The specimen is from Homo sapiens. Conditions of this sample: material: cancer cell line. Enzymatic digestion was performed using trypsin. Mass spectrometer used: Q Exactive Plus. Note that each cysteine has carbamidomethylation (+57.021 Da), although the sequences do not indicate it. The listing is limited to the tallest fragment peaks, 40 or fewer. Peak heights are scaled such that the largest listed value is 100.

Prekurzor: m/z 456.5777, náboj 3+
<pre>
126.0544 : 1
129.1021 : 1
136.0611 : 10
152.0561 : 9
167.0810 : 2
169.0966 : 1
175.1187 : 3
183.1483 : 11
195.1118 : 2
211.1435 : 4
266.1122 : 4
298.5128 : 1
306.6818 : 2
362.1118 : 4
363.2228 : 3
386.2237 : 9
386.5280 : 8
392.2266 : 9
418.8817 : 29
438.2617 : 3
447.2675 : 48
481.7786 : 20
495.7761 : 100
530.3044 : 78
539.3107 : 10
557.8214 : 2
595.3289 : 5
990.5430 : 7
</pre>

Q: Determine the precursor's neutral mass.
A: Multiplying (m/z − 1.00728) by 3 gives a neutral mass of 1366.711 Da.

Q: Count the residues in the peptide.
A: Number of residues: 12.

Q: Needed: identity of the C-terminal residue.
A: Arginine (R).

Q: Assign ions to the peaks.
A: 175.1187 y1, 306.6818 y5++, 363.2228 y6++, 447.2675 y8++, 386.5280 y10+++, 418.8817 y11+++, 211.1435 b2, 595.3289 y5-NH3, 438.2617 y8-H2O++, 481.7786 y9-H3PO4++, 530.3044 y10-H3PO4++, 183.1483 a2, 169.0966 int(PA), 195.1118 int(PP), 362.1118 int(PPS[+79.9663])

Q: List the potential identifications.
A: LPPS[+79.9663]PALPRPSR
Assignment confidence: 99%